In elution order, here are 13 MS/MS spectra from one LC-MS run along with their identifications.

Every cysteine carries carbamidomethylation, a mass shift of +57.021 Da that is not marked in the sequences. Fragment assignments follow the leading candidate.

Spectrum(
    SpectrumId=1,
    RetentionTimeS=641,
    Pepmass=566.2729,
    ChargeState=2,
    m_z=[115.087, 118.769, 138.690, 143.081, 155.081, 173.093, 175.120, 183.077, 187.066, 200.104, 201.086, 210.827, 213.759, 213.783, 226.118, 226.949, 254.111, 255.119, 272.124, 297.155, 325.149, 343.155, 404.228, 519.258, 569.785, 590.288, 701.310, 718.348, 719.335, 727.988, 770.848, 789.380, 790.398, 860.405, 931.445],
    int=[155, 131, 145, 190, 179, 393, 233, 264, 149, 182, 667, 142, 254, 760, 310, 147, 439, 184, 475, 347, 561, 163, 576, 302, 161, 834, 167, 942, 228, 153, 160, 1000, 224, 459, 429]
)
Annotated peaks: y1 at 175.120; y3 at 404.228; y4 at 519.258; y5 at 590.288; y6 at 718.348; y7 at 789.380; y8 at 860.405; y9 at 931.445; b2 at 201.086; b3 at 272.124; b4 at 343.155; y6-17 at 701.310; b2-18 at 183.077; b3-18 at 254.111; b4-18 at 325.149; a2 at 173.093; internal AA-28 at 115.087; internal AA at 143.081; internal AQ at 200.104
Top candidate: EAAAAQADTQR
Estimated probability: 0.99
Also possible: none
Mods: none
Measured neutral mass: 1130.531 Da

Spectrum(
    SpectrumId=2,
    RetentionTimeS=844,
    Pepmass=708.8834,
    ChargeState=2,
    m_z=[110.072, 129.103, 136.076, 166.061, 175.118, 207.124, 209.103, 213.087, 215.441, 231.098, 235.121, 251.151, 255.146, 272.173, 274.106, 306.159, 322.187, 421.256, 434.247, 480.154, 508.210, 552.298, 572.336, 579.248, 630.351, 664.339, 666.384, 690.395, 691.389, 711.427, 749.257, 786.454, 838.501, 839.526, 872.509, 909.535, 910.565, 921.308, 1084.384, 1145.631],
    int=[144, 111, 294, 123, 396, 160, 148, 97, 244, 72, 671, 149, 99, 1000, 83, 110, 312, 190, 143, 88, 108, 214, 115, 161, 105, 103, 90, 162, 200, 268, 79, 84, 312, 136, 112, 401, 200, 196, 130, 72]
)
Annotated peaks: y1 at 175.118; y2 at 272.173; y7 at 838.501; y8 at 909.535; y10^2 at 572.336; b3 at 274.106; b5 at 508.210; b6 at 579.248; y2-17 at 255.146; internal PHAK at 434.247; imm(H) at 110.072
Top candidate: SADPHAKPVIEPR
Estimated probability: 0.90
Also possible: none
Mods: none
Measured neutral mass: 1415.752 Da

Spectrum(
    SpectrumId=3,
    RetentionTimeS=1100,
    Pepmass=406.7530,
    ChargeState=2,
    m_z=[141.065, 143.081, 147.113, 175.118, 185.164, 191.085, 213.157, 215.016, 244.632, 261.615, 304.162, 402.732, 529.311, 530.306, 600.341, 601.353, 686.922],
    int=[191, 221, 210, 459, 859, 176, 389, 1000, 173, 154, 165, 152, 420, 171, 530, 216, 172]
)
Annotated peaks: y1 at 175.118; y5 at 529.311; y6 at 600.341; b2 at 213.157; a2 at 185.164
Top candidate: VIAPGTVR
Estimated probability: 0.90
Also possible: none
Mods: none
Measured neutral mass: 811.491 Da

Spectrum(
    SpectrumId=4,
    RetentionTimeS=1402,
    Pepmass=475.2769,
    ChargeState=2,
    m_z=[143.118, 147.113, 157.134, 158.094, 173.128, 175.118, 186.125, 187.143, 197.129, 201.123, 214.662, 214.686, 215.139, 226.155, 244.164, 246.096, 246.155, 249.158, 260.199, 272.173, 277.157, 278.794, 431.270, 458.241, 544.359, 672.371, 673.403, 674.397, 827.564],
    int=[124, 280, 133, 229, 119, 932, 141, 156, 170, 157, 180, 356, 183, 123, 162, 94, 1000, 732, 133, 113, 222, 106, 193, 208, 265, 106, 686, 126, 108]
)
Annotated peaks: y1 at 175.118; y4 at 431.270; y5 at 544.359; y6 at 673.403; b2 at 277.157; y1-17 at 158.094; a2 at 249.158; internal GK at 186.125
Top candidate: YLEIAGKR
Estimated probability: 0.98
Also possible: none
Mods: none
Measured neutral mass: 948.539 Da

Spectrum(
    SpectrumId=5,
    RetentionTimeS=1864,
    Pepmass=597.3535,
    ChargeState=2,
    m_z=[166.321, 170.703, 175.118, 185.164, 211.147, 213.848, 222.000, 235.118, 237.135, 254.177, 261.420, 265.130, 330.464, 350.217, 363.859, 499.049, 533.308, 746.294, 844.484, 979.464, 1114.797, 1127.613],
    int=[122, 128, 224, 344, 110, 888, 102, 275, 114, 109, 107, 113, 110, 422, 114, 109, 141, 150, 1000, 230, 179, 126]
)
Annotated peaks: y1 at 175.118; y5 at 533.308; y8 at 844.484; b3 at 350.217; a2 at 185.164; internal HP at 235.118; internal VH at 237.135
Top candidate: IVHPTLGISTR
Estimated probability: 0.90
Also possible: none
Mods: none
Measured neutral mass: 1192.692 Da

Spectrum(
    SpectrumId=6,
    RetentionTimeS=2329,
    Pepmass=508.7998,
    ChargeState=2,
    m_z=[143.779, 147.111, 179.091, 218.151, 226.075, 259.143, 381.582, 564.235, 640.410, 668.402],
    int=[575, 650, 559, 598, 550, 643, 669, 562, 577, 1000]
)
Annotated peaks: y1 at 147.111; y2 at 218.151; b6 at 668.402; a6 at 640.410
Top candidate: RLDVLAMAK
Estimated probability: 0.90
Also possible: none
Mods: none
Measured neutral mass: 1015.585 Da

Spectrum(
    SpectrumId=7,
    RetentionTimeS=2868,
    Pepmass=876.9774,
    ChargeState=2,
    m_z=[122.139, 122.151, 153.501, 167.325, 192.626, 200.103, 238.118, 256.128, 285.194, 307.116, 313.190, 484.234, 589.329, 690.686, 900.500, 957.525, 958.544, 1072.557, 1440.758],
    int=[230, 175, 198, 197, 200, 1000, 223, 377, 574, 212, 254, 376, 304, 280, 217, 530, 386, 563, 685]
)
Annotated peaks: y6 at 589.329; y9 at 900.500; y10 at 957.525; y11 at 1072.557; y15 at 1440.758; b3 at 200.103; b4 at 313.190; internal PSA-18 at 238.118; internal PSA at 256.128; internal PSAID at 484.234
Top candidate: AAGLPSAIDGPTIGSNALK
Estimated probability: 0.90
Also possible: none
Mods: none
Measured neutral mass: 1751.940 Da

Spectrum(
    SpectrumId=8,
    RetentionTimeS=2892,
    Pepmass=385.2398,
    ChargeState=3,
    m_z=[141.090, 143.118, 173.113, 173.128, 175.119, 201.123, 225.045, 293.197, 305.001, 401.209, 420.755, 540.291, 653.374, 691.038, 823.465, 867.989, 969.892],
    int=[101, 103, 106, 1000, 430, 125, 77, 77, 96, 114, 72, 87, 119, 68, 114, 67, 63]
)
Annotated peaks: y1 at 175.119; y3 at 401.209; y7^2 at 420.755; b2 at 201.123; y4-17 at 540.291; y5-17 at 653.374; y7-17 at 823.465; a2 at 173.128
Top candidate: SLIGLLRPER
Estimated probability: 0.90
Also possible: none
Mods: none
Measured neutral mass: 1152.698 Da

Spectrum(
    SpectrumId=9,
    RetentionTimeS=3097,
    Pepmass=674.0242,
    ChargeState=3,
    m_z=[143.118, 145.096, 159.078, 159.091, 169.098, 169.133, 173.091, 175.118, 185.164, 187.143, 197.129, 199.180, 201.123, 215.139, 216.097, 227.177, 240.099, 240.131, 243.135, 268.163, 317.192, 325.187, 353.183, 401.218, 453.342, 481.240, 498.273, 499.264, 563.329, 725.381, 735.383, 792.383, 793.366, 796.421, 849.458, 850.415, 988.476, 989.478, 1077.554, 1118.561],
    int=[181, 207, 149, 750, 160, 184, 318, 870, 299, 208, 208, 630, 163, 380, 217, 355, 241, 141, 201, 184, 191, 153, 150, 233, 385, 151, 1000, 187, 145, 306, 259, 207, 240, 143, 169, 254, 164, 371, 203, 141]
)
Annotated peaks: y1 at 175.118; y3 at 401.218; y4 at 498.273; y6 at 725.381; y7 at 796.421; b2 at 173.091; b11 at 1077.554; y4-17 at 481.240; b3-18 at 268.163; a2 at 145.096; internal NIP at 325.187
Top candidate: TAIIIHAGADNFANIPPER
Estimated probability: 0.90
Also possible: none
Mods: none
Measured neutral mass: 2019.051 Da

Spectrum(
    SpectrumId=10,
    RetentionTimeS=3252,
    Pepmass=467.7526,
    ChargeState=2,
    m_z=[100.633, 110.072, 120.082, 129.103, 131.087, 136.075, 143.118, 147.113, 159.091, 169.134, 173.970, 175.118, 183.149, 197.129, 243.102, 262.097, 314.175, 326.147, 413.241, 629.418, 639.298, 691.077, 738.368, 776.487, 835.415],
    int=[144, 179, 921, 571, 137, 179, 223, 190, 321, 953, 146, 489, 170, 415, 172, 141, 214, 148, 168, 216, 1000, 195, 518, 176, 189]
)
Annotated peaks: y1 at 175.118; y4 at 639.298; y5 at 738.368; y6 at 835.415; b2 at 197.129; a2 at 169.134; imm(F) at 120.082; imm(W) at 159.091
Top candidate: VPVWFMR
Estimated probability: 0.98
Also possible: none
Mods: none
Measured neutral mass: 933.491 Da

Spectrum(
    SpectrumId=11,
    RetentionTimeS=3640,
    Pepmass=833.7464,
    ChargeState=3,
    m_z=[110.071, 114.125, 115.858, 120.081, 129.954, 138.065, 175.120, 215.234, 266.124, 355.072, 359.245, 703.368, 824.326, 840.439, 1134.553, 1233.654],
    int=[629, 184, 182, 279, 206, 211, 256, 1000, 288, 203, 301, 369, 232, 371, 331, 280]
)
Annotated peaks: y1 at 175.120; y3 at 359.245; y7 at 703.368; y8 at 840.439; y10 at 1134.553; y11 at 1233.654; b2 at 266.124; imm(H) at 110.071; imm(F) at 120.081
Top candidate: HQEVADSGITEVVFFHSAADALR
Estimated probability: 0.90
Also possible: none
Mods: none
Measured neutral mass: 2498.217 Da

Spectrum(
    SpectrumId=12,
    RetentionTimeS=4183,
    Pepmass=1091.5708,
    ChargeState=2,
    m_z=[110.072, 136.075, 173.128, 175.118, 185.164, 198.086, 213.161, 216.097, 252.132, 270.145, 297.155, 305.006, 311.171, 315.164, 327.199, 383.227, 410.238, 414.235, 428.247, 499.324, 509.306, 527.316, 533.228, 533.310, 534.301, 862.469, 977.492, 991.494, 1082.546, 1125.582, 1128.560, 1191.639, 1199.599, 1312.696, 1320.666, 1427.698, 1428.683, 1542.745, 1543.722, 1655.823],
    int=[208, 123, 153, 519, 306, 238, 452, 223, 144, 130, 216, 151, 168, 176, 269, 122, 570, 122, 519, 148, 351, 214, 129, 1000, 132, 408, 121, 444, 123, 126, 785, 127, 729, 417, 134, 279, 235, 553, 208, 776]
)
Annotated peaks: y1 at 175.118; y5 at 533.310; y8 at 862.469; y9 at 991.494; y10 at 1128.560; y11 at 1199.599; y12 at 1312.696; y13 at 1427.698; y14 at 1542.745; y15 at 1655.823; b2 at 213.161; b3 at 327.199; b4 at 428.247; b5 at 527.316; b11 at 1191.639; b12 at 1320.666; b4-18 at 410.238; b5-18 at 509.306; a2 at 185.164; a5 at 499.324; precursor-18^2 at 1082.546; internal NT-18 at 198.086; internal NT at 216.097; internal NTV-18 at 297.155; internal NTV at 315.164; imm(H) at 110.072
Top candidate: VLNTVLDDLAHETLDASTVR
Estimated probability: 0.99
Also possible: none
Mods: none
Measured neutral mass: 2181.127 Da

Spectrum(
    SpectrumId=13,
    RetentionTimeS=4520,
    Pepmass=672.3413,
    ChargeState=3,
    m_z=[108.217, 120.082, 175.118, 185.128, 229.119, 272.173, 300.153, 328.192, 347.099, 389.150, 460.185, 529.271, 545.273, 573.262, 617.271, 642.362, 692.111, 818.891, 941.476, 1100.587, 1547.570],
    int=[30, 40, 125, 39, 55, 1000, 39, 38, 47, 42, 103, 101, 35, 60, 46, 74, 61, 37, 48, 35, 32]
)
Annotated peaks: y1 at 175.118; y2 at 272.173; y5 at 529.271; y6 at 642.362; b3 at 389.150; b4 at 460.185; b5 at 573.262; a5 at 545.273; internal AI at 185.128; internal LD at 229.119; internal DAI at 300.153; internal CDA at 347.099
Top candidate: ICDAISDSVLDALLAADPR
Estimated probability: 0.90
Also possible: none
Mods: only the fixed ones
Measured neutral mass: 2014.002 Da

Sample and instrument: Species: Mycobacterium tuberculosis. Proteogenomic and multi-omics characterisation of Mycobacterium tuberculosis strain RUS_B0, a representative of the Beijing B0/W148 cluster, compared with reference strain H37Rv. Label-free proteomics of cultured cells was combined with genome and RNA-seq data to find expression differences, correct gene start sites and identify new genes; the H37Rv proteome came from a separate dataset. Sample conditions: material: cells; medium: Middlebrook 7H9 with OADC; extract: whole-cell lysate, in-gel trypsin digest. Proteins were digested with trypsin. The instrument used was Q Exactive.